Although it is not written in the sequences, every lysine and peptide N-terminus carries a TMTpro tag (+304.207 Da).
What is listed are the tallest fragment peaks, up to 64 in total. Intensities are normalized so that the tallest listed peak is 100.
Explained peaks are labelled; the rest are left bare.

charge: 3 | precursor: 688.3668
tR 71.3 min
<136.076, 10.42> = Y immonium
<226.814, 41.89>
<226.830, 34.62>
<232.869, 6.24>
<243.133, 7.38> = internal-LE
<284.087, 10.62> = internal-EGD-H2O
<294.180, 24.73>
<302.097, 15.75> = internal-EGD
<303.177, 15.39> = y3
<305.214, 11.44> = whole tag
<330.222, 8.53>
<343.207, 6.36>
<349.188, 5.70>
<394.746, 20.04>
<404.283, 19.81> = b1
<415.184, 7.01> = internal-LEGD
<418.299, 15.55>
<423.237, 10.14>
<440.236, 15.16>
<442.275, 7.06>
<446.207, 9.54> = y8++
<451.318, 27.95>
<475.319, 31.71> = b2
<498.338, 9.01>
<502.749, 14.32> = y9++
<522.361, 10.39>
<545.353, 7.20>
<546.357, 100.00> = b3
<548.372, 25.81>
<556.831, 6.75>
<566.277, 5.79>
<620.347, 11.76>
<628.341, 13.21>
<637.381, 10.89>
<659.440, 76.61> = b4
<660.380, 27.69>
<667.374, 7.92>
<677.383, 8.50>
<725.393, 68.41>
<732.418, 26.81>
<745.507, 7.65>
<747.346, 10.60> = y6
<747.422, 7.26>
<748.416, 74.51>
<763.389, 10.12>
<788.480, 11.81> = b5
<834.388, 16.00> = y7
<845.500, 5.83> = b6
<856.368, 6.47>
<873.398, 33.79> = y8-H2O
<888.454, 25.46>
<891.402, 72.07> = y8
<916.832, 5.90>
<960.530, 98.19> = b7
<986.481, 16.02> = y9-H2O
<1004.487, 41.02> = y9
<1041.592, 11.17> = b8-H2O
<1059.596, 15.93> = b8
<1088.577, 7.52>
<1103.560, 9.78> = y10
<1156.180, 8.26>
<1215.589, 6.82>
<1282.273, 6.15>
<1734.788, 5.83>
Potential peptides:
1) VAALEGDVLGSYQH[+15.9949]GAR (25%)
Measured neutral mass: 2062.079 Da

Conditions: Proteins were digested with trypsin. The measurements were made on Orbitrap Fusion Lumos.